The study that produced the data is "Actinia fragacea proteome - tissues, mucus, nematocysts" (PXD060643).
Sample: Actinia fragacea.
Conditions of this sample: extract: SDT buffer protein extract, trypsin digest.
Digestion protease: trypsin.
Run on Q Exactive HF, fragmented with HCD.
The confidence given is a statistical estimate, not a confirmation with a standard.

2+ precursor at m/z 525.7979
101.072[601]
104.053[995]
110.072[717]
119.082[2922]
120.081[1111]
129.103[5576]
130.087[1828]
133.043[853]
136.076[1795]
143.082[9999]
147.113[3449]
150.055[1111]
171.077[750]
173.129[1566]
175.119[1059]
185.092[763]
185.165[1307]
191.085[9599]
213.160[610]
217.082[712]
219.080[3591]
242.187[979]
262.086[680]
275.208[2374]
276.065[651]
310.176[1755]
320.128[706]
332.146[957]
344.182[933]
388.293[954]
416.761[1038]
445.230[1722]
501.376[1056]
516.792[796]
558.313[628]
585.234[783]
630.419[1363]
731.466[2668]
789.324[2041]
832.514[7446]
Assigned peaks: {"y1": 147.113, "y2": 275.208, "y3": 388.293, "y4": 501.376, "y5": 630.419, "y6": 731.466, "y7": 832.514, "y7(2+)": 416.761, "b2": 219.080, "b3": 320.128, "y1-H2O": 129.103, "y1-NH3": 130.087, "a2": 191.085, "p-H2O(2+)": 516.792, "internal LK": 242.187, "internal TTE": 332.146, "internal TEL": 344.182, "internal TTEL": 445.230, "immonium M": 104.053}
Rank 1: SMTTELLKK
Match probability: 0.99
PTMs: none | Monoisotopic mass: 1049.5791 Da | Mass error: +2.1 ppm | Matched intensity: 60% | Bonds covered: 7 of 8 | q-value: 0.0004 | Residues whose order the peaks leave open: S1-M2